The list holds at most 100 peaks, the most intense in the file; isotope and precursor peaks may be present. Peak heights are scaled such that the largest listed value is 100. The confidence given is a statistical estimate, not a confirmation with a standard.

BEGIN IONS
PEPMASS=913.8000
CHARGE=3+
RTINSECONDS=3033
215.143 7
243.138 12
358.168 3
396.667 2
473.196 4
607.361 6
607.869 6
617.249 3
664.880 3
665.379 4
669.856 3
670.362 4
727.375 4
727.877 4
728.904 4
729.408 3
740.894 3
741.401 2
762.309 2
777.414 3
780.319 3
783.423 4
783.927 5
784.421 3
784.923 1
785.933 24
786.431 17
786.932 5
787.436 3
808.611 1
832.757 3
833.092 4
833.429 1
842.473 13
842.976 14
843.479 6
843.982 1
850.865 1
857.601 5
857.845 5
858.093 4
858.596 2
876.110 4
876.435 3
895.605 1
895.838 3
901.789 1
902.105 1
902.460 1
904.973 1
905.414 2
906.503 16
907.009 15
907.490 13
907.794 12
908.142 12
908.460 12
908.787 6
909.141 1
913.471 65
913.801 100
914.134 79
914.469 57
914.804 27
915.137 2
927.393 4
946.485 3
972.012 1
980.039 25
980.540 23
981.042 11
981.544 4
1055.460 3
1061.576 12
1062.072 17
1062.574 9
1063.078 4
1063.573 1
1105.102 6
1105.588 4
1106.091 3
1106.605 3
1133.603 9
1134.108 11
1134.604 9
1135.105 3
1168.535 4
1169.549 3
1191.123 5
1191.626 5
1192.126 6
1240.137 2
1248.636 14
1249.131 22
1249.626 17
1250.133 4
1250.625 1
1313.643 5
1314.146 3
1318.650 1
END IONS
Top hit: IEDDGSYFQINQDGGTRRLEKAKV
Estimated confidence: 0.90
Alternative assignments: none found
PTMs: none | Elemental formula: C117H187N35O41 | Monoisotopic mass: 2738.3624 Da | Mass error: +5.8 ppm | Matched intensity: 13% | Precursor neutral mass: 2738.378 Da | Order not shown by the fragments: N11-V24
Explained peaks: 215.143 -> a(2); 243.138 -> b(2); 358.168 -> b(3); 473.196 -> b(4); 617.249 -> b(6); 762.309 -> b(7)-H2O; 780.319 -> b(7); 876.110 -> y(23)+++; 907.794 -> precursor-H2O+++; 908.142 -> precursor-NH3+++; 927.393 -> b(8); 1055.460 -> b(9); 1062.072 -> y(18)++; 1062.574 -> y(18)++ M+1; 1063.078 -> y(18)++ M+2; 1063.573 -> y(18)++ M+3; 1105.588 -> y(19)++; 1106.091 -> y(19)++ M+1; 1168.535 -> b(10); 1240.137 -> y(22)-H2O++; 1313.643 -> y(23)++; 1314.146 -> y(23)++ M+1

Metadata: The origin of the sample is Homo sapiens. Ions fragmented via HCD.